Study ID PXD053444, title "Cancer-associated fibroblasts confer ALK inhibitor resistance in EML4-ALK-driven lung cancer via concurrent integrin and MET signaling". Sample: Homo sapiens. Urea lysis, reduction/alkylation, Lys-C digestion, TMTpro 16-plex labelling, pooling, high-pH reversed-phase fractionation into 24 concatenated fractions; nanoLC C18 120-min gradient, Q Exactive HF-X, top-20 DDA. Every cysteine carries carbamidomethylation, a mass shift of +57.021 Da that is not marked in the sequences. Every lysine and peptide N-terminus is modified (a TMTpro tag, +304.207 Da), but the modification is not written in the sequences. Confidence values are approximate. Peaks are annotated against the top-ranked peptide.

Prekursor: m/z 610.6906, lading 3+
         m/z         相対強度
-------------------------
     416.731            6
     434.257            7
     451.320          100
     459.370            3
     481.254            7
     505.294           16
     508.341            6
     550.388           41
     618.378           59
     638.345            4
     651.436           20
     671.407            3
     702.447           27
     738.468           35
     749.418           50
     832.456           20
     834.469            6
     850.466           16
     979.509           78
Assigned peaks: 451.32 [y1 +K], 550.39 [y2 +V], 651.44 [y3 +T], 738.47 [y4 +S], 434.26 [b1 +E], 505.29 [b2 +A], 618.38 [b3 +L], 749.42 [b4 +M], 850.47 [b5 +T], 979.51 [b6 +E], 832.46 [b5-18]
Hits:
  EALMTELSTVK: near certain, 99%
Modified residues: only the fixed ones
Molecular formula: C68[13C]14H142N14[15N]4O25S
Monoisotopic mass: 1829.0465 Da
Precursor mass error: +1.9 ppm
Measured neutral mass: 1829.050 Da
Stretches of unproven order: none